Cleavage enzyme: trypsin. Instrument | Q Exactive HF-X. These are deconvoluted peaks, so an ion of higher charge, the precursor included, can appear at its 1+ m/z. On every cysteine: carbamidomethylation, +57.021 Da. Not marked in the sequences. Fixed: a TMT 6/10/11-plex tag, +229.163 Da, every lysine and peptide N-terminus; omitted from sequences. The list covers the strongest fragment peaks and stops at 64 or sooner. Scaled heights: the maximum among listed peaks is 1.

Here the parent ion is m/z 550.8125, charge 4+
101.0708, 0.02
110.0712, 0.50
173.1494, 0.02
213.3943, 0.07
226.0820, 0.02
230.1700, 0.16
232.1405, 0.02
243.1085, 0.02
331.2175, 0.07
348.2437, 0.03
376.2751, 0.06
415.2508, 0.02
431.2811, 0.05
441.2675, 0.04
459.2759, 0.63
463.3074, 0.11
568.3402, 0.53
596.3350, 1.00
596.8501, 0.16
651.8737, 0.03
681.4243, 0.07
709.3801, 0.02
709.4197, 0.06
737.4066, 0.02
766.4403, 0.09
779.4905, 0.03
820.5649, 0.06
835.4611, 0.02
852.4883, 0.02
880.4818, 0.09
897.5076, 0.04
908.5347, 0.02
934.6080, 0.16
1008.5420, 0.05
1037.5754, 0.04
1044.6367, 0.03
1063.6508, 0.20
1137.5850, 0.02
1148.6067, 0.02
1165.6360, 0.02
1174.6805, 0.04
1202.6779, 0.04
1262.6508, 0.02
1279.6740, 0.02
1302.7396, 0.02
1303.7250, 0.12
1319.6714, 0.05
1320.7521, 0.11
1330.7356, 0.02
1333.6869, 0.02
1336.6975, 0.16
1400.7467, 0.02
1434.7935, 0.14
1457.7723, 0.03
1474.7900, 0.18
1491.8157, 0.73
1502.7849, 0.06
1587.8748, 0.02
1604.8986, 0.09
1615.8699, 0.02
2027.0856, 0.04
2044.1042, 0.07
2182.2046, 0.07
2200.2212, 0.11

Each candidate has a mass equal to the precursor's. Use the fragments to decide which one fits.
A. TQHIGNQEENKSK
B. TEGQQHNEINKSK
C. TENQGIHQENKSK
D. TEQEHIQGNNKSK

Candidate A, TQHIGNQEENKSK.

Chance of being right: 99%
Fragment ions:
101.0708 Imm-Q
110.0712 Imm-H
230.1700 whole tag
243.1085 internal NQ
331.2175 b1+
376.2751 y1+
431.2811 a2+
441.2675 b2-H2O+
459.2759 b2+
463.3074 y2+
568.3402 a3+
596.3350 b3+
596.8501 y6++
651.8737 y7-H2O++
681.4243 a4+
709.4197 b4+
737.4066 y9-H2O++
766.4403 b5+
820.5649 y3+
852.4883 a6+
880.4818 b6+
934.6080 y4+
1008.5420 b7+
1063.6508 y5+
1137.5850 b8+
1174.6805 y6-H2O+
1302.7396 y7-H2O+
1303.7250 y7-NH3+
1320.7521 y7+
1434.7935 y8+
1474.7900 y9-NH3+
1491.8157 y9+
1587.8748 y10-NH3+
1604.8986 y10+
2200.2212 precursor+